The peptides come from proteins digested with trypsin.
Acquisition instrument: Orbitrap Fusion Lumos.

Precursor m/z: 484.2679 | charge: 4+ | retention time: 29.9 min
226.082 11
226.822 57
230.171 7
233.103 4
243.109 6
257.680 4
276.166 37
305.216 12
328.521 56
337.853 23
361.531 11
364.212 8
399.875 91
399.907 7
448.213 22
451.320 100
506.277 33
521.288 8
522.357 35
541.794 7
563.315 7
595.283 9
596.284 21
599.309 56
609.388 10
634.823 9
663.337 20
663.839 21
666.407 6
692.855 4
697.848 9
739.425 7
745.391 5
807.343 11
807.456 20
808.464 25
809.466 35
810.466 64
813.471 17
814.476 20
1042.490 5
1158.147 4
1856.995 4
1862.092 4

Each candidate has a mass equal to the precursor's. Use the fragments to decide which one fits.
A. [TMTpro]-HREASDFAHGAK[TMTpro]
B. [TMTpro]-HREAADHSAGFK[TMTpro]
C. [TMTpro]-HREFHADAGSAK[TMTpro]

Option C. Per candidate, the matched b and y ions number 3 for A, 3 for B and 13 for C.

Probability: 0.99
Fragment annotation: 305.216: cleaved tag, 337.853: b5(3+), 361.531: b6(3+), 364.212: b3(2+), 399.875: b7(3+), 451.320: y1, 506.277: b5(2+), 522.357: y2, 541.794: b6(2+), 599.309: b7(2+), 609.388: y3, 634.823: b8(2+), 663.337: b9(2+), 663.839: b9(2+) isotope, 666.407: y4, 697.848: b10-H2O(2+)